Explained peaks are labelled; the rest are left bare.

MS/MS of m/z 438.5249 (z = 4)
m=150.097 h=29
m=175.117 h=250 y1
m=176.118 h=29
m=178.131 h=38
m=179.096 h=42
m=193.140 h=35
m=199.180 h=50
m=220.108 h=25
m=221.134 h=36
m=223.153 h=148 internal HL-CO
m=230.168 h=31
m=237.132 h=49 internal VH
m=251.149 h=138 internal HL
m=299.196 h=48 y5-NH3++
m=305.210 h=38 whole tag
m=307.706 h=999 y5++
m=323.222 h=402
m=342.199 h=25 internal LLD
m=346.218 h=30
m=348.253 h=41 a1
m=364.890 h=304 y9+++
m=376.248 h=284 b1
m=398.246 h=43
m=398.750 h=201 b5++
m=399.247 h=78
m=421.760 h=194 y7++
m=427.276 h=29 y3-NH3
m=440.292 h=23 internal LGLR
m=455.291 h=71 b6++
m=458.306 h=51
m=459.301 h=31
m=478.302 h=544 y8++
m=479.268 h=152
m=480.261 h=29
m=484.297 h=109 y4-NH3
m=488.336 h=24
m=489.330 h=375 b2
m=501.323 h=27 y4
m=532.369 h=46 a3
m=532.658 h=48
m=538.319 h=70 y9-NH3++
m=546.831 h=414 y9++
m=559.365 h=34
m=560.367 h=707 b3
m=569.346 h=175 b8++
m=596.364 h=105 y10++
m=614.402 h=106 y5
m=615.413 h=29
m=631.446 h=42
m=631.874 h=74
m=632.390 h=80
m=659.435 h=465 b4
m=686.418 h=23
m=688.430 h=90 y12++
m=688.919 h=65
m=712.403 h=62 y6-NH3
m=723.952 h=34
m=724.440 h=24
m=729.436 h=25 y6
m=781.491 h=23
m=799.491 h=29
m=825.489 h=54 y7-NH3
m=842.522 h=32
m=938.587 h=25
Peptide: [TMTpro]-ALAVHLLDLGLRR, almost certain
Calculated monoisotopic mass: 1750.0902 Da
Precursor mass error: -11.2 ppm
Cleavages seen: 10 of 12
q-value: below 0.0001
From protein: Dynein axonemal assembly factor 5 (DNAAF5, Q86Y56)
Protein positions: 94-106
Precursor neutral mass: 1750.070 Da

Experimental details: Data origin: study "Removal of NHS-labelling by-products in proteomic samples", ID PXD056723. The study covers Homo sapiens and Bos taurus. Sample details: strain: Expi293; material: cell line tryptic peptides; treatment: Tris quench. Proteins were proteolysed with trypsin. Spectra were recorded on Orbitrap Ascend using HCD fragmentation.